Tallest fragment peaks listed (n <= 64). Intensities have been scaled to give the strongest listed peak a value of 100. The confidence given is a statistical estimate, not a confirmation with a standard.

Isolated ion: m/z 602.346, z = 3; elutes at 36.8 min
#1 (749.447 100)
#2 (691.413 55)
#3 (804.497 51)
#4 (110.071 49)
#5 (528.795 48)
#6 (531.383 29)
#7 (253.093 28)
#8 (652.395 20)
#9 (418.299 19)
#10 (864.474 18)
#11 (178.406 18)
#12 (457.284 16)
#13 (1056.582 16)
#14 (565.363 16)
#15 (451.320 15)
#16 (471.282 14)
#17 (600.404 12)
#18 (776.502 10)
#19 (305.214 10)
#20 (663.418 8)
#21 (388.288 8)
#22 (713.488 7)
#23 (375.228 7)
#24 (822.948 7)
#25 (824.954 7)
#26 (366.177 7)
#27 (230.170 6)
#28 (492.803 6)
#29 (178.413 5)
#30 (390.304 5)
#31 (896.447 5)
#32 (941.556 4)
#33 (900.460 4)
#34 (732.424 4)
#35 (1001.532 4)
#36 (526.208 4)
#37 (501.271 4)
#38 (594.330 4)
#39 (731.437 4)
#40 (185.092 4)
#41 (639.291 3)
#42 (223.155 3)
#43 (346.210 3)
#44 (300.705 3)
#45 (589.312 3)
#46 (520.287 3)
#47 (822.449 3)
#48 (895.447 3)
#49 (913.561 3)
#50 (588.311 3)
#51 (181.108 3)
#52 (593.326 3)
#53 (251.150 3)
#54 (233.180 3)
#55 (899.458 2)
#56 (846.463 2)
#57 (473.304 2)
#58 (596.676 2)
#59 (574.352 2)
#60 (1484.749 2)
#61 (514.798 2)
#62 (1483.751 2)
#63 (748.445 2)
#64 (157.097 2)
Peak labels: 110.071 H immonium | 157.097 int(PS-CO) | 185.092 int(PS) | 223.155 int(LH-CO) | 251.150 int(LH) | 253.093 int(HD) | 305.214 intact tag | 366.177 int(LHD) | 375.228 y4++ | 390.304 a1 | 418.299 b1 | 451.320 y1 | 471.282 b5++ | 501.271 y6++ | 526.208 int(C[+57.0215]LHD) | 528.795 b6++ | 531.383 b2 | 565.363 y2 | 596.676 p-NH3+++ | 652.395 y3 | 663.418 a3 | 691.413 b3 | 731.437 y4-H2O | 732.424 y4-NH3 | 749.447 y4 | 776.502 a4 | 804.497 b4 | 846.463 y5-H2O | 864.474 y5 | 913.561 a5 | 941.556 b5 | 1001.532 y6 | 1056.582 b6
Proposed peptide: [+304.2071]-LLC[+57.0215]LHDPSNK[+304.2071]
ID confidence: 99%
PTMs: a TMTpro tag on the N-terminus, carbamidomethylation on C3 and a TMTpro tag on K10; Chemical formula: C67[13C]14H135N17[15N]4O22S; Calculated mass: 1804.0162 Da; Bonds covered: 9 of 9; From protein: Lysine-specific demethylase 3B (KDM3B, Q7LBC6); Residues: 1390-1399; Taxon: Homo sapiens; Neutral mass: 1804.016 Da

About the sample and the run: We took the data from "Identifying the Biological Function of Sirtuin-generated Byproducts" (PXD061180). organism=Homo sapiens. For digestion, trypsin was used. Instrument: Orbitrap Fusion Lumos, HCD.